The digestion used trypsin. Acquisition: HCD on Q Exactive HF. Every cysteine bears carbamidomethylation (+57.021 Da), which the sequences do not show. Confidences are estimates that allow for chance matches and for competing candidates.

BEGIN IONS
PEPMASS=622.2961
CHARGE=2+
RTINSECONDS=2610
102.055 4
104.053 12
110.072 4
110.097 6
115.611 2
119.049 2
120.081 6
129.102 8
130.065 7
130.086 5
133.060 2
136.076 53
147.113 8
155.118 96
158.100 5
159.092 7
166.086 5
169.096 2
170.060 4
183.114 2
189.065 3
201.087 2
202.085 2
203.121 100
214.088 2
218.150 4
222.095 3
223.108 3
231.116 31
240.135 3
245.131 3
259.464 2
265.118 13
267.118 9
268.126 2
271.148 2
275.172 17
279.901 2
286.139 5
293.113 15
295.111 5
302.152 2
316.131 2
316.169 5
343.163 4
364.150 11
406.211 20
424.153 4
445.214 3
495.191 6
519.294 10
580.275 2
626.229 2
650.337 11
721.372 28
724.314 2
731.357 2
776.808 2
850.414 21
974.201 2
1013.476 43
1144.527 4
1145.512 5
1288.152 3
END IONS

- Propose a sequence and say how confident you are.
  VMYEAMLMGAK
ID confidence: confident, 99%
Alternative assignments: none

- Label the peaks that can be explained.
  [(102.055, "E immonium"), (104.053, "M immonium"), (129.102, "y1-H2O+"), (130.086, "y1-NH3+"), (136.076, "Y immonium"), (147.113, "y1+"), (201.087, "EA internal"), (203.121, "a2+"), (218.150, "y2+"), (231.116, "b2+"), (245.131, "ML internal"), (265.118, "YE-CO internal"), (267.118, "MY-CO internal"), (275.172, "y3+"), (293.113, "YE internal"), (295.111, "MY internal"), (302.152, "LMG internal"), (316.169, "AML internal"), (364.150, "YEA internal"), (406.211, "y4+"), (424.153, "MYE internal"), (445.214, "EAML internal"), (495.191, "MYEA internal"), (519.294, "y5+"), (650.337, "y6+"), (721.372, "y7+"), (850.414, "y8+"), (1013.476, "y9+"), (1144.527, "y10+")]